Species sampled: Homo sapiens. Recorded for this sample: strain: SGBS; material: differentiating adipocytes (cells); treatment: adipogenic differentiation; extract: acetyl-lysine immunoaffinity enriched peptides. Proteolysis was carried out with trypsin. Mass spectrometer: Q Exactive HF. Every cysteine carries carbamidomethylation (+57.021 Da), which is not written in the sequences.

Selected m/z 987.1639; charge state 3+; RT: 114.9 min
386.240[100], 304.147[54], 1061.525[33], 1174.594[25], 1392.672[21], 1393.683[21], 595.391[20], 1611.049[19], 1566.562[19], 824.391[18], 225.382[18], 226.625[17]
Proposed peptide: TEHKLEITMLSQGVSMLYSFFMPAAK, 0.60
Marked peaks:
| m/z | ion |
|---|---|
| 386.240 | y4 |
| 1061.525 | y9 |
| 1174.594 | y10 |
| 1392.672 | y12 |
| 1393.683 | y12 isotope |